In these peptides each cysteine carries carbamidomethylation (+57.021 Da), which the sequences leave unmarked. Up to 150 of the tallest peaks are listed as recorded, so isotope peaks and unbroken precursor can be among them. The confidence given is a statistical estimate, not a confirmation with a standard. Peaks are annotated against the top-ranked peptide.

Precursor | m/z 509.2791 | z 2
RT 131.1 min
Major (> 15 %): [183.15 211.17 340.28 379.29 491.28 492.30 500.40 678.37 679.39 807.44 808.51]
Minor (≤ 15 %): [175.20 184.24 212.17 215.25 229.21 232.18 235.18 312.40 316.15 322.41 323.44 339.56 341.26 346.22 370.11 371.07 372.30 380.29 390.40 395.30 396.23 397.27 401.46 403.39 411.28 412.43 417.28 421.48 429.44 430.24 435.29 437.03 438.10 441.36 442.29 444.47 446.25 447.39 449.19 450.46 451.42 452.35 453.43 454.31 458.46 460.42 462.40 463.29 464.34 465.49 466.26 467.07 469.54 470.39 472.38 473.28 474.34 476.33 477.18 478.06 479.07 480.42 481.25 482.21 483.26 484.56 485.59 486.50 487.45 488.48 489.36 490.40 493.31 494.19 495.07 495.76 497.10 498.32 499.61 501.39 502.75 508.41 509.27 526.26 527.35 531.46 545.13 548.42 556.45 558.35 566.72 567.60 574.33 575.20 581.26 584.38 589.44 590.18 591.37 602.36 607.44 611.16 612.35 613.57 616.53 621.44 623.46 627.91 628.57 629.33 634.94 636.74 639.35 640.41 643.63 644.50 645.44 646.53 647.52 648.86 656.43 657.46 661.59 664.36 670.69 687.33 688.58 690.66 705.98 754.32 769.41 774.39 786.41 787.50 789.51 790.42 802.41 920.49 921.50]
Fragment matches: y6 807.44, y5 678.37, y6 13C 808.51, y4 492.30, parent-H2O++ 500.40, y3 379.29, b3 340.28, a2 183.15, y5 13C 679.39, b2 211.17, b5 639.35, y7 920.49, b4 526.26, y4 13C 493.31, y2 232.18, y3 13C 380.29, y7 13C 921.50, b5 13C 640.41, b6 786.41, b5-H2O 621.44, b4 13C 527.35, y1 175.20, b6 13C 787.50
Peptide matches:
  PLEWLFGR (99%)
Elemental formula: C50H72N12O11 | Precursor mass error: -0.7 ppm | Backbone bonds with an ion: 7 of 7 | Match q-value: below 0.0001 | From protein: Charged multivesicular body protein 2a (A0A8W8JE92) | Location: 2-9 | Measured neutral mass: 1016.544 Da | Residues whose order the peaks leave open: none

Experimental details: The sample was prepared from Magallana gigas. Conditions of this sample: material: gill mitochondria; extract: phosphoprotein-enriched mitochondrial proteins. Digestion of the proteins employed trypsin. Fragmentation type: CID. Expect fragment mass errors of up to 0.5 m/z.